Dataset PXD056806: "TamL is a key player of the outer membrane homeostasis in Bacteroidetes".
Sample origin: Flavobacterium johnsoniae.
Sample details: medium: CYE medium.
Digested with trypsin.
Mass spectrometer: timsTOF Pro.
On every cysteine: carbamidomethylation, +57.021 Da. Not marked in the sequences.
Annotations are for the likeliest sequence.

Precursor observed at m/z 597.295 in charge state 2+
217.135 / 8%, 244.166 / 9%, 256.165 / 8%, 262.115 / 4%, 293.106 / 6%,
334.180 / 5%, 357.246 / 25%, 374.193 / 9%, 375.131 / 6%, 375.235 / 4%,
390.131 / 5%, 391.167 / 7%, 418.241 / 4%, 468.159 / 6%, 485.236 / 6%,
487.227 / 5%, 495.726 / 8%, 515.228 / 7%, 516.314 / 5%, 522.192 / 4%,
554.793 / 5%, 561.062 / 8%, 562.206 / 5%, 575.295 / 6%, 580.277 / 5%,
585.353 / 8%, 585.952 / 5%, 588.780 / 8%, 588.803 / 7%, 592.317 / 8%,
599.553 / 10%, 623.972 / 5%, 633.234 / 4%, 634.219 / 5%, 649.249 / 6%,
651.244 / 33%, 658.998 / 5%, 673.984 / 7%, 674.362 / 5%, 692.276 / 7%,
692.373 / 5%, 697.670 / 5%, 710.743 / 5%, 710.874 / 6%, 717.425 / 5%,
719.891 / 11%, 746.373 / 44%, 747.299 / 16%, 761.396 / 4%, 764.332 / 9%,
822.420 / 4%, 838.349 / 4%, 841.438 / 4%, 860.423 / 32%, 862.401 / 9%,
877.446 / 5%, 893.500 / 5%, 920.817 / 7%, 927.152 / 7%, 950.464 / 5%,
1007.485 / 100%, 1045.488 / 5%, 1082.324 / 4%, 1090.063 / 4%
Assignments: 1007.485 [y8] | 746.373 [y6] | 860.423 [y7] | 357.246 [y3] | 244.166 [y2] | 588.780 [prec-NH3²⁺] | 495.726 [y8-NH3²⁺] | 375.131 [int(NEM)] | 334.180 [b3] | 390.131 [int(EME)]
Call: SVFNEMEIPK
Confidence: 99%
Modifications: none
Molecular formula: C53H84N12O17S
Theoretical neutral mass: 1192.5798 Da
Matched intensity: 40%
Cleavages seen: 5 of 9
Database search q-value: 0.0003
Protein's organism: Flavobacterium johnsoniae
Measured neutral mass: 1192.575 Da
Stretches of unproven order: S1-V2, E5-E7, P9-K10